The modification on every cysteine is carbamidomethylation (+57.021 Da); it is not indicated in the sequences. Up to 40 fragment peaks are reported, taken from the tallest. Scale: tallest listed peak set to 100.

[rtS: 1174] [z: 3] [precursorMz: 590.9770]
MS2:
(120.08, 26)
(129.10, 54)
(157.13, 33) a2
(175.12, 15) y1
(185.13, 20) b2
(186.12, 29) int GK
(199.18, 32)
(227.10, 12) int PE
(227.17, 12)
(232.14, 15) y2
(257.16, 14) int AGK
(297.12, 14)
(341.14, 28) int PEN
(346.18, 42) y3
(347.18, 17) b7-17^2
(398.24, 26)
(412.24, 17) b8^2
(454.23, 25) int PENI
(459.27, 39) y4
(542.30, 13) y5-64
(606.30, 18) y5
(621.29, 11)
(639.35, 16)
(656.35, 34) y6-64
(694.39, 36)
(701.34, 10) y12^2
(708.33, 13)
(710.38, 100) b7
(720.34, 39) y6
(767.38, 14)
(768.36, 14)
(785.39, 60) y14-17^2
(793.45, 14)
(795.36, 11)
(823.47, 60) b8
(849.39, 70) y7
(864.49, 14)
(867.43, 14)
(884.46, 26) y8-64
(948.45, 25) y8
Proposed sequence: IAGKPENIVENM(+15.99)INGR
Match confidence: 99%
Modified residues: oxidation on M12
Chemical formula: C74H127N23O25S
Calculated mass: 1769.9094 Da
Backbone bonds with an ion: 11 of 15
Order not fixed by the main ion series: I1-A2, G3-K4, P5-N7

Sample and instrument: Conditions of this sample: material: biological traces on historical clothing; extract: SDS-PAGE single band, trypsin digest. Peptides were generated by digestion with trypsin. The peptides were measured on Orbitrap Astral.